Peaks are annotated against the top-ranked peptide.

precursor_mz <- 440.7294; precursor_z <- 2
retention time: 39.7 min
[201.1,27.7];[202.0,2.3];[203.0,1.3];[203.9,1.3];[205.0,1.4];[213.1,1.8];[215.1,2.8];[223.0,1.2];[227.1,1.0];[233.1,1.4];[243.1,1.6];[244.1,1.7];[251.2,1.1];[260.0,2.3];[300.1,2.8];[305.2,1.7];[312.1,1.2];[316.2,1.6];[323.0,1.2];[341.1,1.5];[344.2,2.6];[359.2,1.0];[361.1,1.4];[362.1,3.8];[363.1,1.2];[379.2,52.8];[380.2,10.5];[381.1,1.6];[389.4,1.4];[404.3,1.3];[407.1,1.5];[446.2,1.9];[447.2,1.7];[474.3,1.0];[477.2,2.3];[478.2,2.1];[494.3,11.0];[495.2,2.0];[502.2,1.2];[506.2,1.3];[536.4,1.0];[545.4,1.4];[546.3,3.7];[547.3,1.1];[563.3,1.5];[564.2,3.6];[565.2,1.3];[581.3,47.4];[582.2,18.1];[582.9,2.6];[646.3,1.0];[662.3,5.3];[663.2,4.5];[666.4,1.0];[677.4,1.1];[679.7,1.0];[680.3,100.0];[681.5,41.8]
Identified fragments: 379.2 is y3 +GFR; 494.3 is y4 +D; 581.3 is y5 +S; 680.3 is y6 +V; 201.1 is b2 +SI; 300.1 is b3 +V; 477.2 is y4-NH3; 564.2 is y5-NH3; 662.3 is y6-H2O; 380.2 is y3 iso1; 495.2 is y4 iso1; 565.2 is y5-NH3 iso1; 582.2 is y5 iso1; 681.5 is y6 iso1
Candidate: SIVSDGFR (prob. 0.98)
PTMs: none
Theoretical neutral mass: 879.4450 Da
Error: -0.9 ppm
Explained intensity: 82%
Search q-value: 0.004
Observed mass: 879.444 Da
Peptide ends: one end was not made by the enzyme
Residues whose order the peaks leave open: S1-I2, G6-R8

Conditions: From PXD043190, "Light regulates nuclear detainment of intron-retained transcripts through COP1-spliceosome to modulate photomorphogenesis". Sample species: Arabidopsis thaliana. Sample details: genotype: DCS5 overexpression (YFP tag); treatment: immunoprecipitation bait DCS5 (YFP tag). Enzymatic digestion was performed using trypsin. Measured on Orbitrap Fusion (HCD). Expect fragment mass errors of up to 0.5 m/z.